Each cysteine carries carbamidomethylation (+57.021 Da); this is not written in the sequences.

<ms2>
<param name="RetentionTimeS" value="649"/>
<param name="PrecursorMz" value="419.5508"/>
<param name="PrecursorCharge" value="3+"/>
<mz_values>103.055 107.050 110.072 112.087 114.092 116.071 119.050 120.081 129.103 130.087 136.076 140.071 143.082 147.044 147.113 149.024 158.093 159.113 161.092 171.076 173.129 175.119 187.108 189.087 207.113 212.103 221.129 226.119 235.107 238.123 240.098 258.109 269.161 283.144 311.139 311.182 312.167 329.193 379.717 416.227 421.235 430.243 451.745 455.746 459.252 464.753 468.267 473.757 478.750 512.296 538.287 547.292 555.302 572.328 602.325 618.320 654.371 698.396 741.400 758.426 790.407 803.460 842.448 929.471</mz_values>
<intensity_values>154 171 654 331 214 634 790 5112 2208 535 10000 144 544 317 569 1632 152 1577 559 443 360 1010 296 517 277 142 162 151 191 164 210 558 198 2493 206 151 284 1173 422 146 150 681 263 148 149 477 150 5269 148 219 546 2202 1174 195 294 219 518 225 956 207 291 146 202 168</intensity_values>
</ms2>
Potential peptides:
1) YFSTSVSRPGR | 99%
Chemical formula: C55H85N17O17; Precursor mass error: -0.3 ppm; Explained intensity: 75%; Precursor neutral mass: 1255.631 Da; Order taken from the database: S5-V6, S7-R8, P9-G10
Peaks accounted for:
| m/z | ion |
|---|---|
| 136.076 | imm Y |
| 473.757 | y9²⁺ |
| 120.081 | imm F |
| 283.144 | a2 |
| 547.292 | y10²⁺ |
| 159.113 | internal SV-CO |
| 555.302 | y5-NH3 |
| 329.193 | y3 |
| 175.119 | y1 |
| 741.400 | y7-NH3 |
| 430.243 | y8²⁺ |
| 161.092 | internal ST-CO |
| 538.287 | y10-H2O²⁺ |
| 654.371 | y6-NH3 |
| 189.087 | internal ST |
| 464.753 | y9-H2O²⁺ |
| 171.076 | internal ST-H2O |
| 379.717 | y7²⁺ |
| 112.087 | imm R-NH3 |
| 187.108 | internal SV |
| 312.167 | y3-NH3 |
| 207.113 | internal FS-CO |
| 758.426 | y7 |
| 311.139 | b2 |
| 842.448 | y8-NH3 |
| 572.328 | y5 |
| 235.107 | internal FS |
| 158.093 | y1-NH3 |
| 311.182 | y3-H2O |
| 421.235 | y8-H2O²⁺ |
| 468.267 | y4-NH3 |

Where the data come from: The sample is from Homo sapiens. Experimental condition: material: peripheral blood mononuclear cells; treatment: inflammatory stimulation plus dexamethasone; extract: cytoplasmic proteins. Fragmentation was done with HCD.